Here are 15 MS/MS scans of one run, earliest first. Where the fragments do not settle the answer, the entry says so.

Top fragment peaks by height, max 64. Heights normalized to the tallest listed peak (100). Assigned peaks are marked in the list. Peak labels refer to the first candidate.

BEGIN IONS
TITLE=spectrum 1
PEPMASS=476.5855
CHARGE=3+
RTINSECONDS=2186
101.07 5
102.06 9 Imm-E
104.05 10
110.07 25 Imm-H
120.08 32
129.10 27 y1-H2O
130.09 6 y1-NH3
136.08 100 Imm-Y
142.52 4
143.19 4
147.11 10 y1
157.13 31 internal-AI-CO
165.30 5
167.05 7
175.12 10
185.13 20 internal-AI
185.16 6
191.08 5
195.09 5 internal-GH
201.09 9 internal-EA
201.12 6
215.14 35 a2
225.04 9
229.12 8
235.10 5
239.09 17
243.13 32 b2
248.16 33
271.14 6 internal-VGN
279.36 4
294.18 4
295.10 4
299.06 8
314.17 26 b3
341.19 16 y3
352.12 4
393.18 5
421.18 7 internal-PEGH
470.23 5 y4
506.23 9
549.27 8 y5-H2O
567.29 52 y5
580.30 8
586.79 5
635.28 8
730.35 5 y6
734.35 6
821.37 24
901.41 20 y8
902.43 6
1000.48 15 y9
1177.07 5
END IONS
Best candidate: IEAIVGNYPEGHK selected as M+1 [99%]
Explained intensity: 64%; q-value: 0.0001; Residues the ladder does not order: I1-E2, G6-N7, G11-H12

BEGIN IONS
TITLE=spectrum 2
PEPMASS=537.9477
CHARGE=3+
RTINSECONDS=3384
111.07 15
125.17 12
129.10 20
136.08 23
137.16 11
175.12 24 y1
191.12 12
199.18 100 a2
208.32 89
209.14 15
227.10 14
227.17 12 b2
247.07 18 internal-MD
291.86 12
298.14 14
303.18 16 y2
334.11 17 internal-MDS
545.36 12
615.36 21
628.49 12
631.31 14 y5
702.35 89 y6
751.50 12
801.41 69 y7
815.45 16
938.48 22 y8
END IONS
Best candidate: LIMDSLHVAAQEQR selected as M+1 [99%]
Explained intensity: 55%; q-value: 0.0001; Residues the ladder does not order: M3-L6, A10-E12

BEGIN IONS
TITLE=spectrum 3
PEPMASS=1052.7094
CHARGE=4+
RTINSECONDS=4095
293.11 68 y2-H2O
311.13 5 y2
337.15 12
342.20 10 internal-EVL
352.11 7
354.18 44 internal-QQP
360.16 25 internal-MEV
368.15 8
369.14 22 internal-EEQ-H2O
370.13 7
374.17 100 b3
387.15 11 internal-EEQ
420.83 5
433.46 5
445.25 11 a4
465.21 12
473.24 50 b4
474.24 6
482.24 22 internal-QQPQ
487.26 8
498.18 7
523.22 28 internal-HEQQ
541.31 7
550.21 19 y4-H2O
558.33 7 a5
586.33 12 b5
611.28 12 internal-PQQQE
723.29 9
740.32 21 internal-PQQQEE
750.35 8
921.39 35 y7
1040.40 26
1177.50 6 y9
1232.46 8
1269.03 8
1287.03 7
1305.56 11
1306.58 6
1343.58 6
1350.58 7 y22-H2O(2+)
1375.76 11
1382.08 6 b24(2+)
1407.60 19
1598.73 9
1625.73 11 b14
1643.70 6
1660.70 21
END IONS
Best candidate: LMEVLYASEEHEGHPEEPEAEEQVHEQQPQQQEEY selected as M+2 [45%] / LMEVLYASEEHEGHPEEPEAEEQ[Deamidated]VHEQQPQQQEEY selected as M+1 [5%]
The extra dalton could be deamidation or an isotope peak.

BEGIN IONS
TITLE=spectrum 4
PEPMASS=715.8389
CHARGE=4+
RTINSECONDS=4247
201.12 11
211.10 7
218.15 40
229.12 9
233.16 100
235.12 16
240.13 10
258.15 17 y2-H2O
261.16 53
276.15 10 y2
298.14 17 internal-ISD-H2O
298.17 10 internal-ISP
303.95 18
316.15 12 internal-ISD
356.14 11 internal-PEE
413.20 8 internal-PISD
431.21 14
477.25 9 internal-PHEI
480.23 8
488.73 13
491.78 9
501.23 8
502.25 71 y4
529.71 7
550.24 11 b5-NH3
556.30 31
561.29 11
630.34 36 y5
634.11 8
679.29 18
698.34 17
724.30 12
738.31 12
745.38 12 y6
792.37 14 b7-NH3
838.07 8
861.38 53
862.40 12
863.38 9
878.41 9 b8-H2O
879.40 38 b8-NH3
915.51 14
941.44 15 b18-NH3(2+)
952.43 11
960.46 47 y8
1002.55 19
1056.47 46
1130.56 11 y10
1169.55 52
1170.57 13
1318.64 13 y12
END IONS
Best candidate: QGFPHEISPISDMTSTGLSQDKPEEK selected as M+2 [70%] / Q[Deamidated]GFPHEISPISDMTSTGLSQDKPEEK selected as M+1 [20%]
The extra dalton could be deamidation or an isotope peak.

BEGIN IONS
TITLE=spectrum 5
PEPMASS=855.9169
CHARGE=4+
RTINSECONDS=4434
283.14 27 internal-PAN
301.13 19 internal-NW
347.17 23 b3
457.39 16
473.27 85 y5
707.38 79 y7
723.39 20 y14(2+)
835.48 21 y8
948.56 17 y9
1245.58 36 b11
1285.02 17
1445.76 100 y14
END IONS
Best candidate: AFQFVETHGEVC[Carbamidomethyl]PANWTPDSPTIKPHPAASK selected as M+1 [50%] / AFQFVETHGEVC[Carbamidomethyl]PAN[Deamidated]WTPDSPTIKPHPAASK [10%]
The extra dalton could be deamidation or an isotope peak.

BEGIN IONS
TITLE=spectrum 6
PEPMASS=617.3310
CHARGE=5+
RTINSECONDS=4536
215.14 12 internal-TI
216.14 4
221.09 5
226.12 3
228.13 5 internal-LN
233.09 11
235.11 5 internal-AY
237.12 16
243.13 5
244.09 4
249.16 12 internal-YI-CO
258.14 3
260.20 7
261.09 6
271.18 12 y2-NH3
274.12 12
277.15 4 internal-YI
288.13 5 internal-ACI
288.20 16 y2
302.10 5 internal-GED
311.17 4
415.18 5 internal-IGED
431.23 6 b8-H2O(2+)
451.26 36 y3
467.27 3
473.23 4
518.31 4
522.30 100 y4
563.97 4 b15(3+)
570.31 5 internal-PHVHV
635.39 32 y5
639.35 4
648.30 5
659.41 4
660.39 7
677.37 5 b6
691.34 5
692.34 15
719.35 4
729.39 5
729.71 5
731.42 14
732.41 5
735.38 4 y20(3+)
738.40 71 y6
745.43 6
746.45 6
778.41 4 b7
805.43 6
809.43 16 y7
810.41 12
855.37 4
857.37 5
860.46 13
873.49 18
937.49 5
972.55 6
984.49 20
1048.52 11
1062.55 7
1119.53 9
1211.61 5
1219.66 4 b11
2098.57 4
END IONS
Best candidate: NSKPIHTTILNPHVHVIGEDAACIAYIR [90%]
Precursor mass error: +0.1 ppm; Explained intensity: 55%; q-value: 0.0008; Residues the ladder does not order: N1-H6, I9-N11, P12-H15, V16-A21, I27-R28

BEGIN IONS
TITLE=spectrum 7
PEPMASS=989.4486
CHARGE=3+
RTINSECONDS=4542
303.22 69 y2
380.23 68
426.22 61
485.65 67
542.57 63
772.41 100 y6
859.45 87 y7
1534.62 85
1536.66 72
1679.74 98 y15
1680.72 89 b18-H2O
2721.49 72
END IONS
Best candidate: LSAQESAPVMN[Deamidated]GVSGPDGEDYSPWADRK selected as M+2 [50%] / LSAQESAPVMNGVSGPDGEDYSPWADRK selected as M+3 [5%]
The extra dalton could be deamidation or an isotope peak.

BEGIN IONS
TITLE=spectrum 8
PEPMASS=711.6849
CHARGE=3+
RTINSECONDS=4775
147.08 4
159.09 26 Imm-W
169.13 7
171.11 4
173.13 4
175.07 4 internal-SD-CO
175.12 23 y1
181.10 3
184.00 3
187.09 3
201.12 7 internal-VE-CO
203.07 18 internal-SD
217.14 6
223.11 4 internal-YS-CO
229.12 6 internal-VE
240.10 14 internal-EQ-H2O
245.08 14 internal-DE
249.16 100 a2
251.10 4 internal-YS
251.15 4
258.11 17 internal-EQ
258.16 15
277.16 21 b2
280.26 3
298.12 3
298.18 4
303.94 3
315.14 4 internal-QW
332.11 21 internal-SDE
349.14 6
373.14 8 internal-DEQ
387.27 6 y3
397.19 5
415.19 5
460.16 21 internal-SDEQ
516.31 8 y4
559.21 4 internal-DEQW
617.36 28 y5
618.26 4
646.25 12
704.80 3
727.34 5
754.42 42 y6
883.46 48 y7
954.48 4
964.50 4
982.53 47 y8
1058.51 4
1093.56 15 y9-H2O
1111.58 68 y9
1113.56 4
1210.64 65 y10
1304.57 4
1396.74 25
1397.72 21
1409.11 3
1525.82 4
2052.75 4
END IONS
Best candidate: LYSDEQWVEVEHTEVLR selected as M+1 [98%]
Explained intensity: 77%; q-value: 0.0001; Residues the ladder does not order: L1-Y2, S3-W7, V15-L16

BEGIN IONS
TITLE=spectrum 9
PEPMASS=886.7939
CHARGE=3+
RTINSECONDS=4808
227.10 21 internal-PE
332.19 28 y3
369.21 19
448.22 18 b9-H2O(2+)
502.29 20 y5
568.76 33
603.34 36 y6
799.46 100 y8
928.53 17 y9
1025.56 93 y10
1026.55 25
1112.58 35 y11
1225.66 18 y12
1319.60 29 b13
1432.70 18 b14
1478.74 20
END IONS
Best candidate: SLRDEGPSAASTFIISPEPVTAVGQK selected as M+1 [90%]
Explained intensity: 82%; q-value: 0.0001; Residues the ladder does not order: S1-F13, P19-V20, A22-V23, G24-K26

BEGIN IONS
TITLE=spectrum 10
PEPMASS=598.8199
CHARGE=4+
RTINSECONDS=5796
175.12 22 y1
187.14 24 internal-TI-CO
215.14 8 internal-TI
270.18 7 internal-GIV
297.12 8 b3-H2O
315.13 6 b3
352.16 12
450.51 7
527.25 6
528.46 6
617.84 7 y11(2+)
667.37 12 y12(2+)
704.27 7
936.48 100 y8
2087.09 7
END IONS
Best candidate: EANMEGIVTIVGLKPETTYAVR selected as M+1 [60%]

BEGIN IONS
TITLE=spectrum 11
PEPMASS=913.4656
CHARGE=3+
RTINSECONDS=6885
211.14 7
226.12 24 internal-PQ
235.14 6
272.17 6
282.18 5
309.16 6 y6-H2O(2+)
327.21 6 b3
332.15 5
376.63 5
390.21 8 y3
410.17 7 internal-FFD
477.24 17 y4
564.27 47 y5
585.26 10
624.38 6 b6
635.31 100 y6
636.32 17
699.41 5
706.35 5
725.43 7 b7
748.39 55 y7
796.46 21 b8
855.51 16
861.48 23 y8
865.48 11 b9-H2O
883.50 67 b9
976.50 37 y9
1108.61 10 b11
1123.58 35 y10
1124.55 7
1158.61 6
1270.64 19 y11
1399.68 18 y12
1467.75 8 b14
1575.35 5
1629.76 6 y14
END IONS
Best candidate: VARPSLTASPQTEEFFDLIASSQSR selected as M+1 [99%]
Explained intensity: 84%; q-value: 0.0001; Residues the ladder does not order: V1-R3, P4-L6, P10-Q11, T12-E13, Q23-R25

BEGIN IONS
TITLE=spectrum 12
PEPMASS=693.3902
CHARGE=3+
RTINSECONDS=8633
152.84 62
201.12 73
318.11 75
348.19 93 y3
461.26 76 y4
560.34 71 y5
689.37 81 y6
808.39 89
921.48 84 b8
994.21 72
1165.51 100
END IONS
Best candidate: KFGLVFDNVVGIVEVINSK selected as M+1 [90%]
Explained intensity: 46%; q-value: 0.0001; Residues the ladder does not order: K1-N8, V9-V13, N17-K19

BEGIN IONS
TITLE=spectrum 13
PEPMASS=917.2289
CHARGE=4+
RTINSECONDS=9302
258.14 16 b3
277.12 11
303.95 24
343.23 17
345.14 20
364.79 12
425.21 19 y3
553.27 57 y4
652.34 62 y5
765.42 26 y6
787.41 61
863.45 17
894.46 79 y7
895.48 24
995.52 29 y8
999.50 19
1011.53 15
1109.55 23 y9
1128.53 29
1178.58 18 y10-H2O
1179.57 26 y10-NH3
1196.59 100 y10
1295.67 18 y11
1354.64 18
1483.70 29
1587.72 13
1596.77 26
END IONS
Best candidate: LSGLTSTLPDTVLSHLFSQEELVSNTELVQSYR selected as M+2 [85%]
Explained intensity: 59%; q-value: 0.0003; Residues the ladder does not order: L1-G3, L4-L22, S31-R33

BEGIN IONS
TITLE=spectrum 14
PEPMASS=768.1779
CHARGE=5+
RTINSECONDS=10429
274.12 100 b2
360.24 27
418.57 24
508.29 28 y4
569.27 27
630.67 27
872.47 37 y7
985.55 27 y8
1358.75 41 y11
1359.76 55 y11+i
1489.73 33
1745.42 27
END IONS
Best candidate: SWYDSPTFVEDLEHLYHQVEPLYLNLHAYVR selected as M+3 [30%] / AM[Oxidation]YEMPTLEHDLEQLYQELQPLYLNLHAYVR [25%]
The evidence is split between these peptides.

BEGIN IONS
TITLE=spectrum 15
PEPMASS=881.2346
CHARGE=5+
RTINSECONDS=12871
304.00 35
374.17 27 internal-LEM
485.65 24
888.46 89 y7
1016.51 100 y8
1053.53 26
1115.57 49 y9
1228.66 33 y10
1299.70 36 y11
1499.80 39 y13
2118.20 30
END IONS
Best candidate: FDESKEIAESSMFNLLEMDIEQVSQLSALVQAQLEYHK selected as M+2 [50%] / FDESKEIAESSMFN[Deamidated]LLEMDIEQVSQLSALVQAQLEYHK selected as M+1 [5%]
The extra dalton could be deamidation or an isotope peak.

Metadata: Species sampled: Felis catus. Resource study building a PeptideAtlas of the domestic cat proteome from immortalized feline cell lines, several tissues and serum using DDA proteomics. Tissues come from a single healthy cat, acquired as technical replicate runs; the aim is identification coverage, not comparison between groups. Tissue homogenized in 8 M urea, reduced (TCEP), alkylated (iodoacetamide), trypsin digested, C18 cleaned; nanoLC DDA on Q Exactive HF, mostly 4 h gradients, three replicate runs per tissue. Conditions of this sample: material: brain tissue; health: healthy. Peptides were generated by digestion with trypsin. How were the spectra acquired? On Q Exactive HF, using HCD.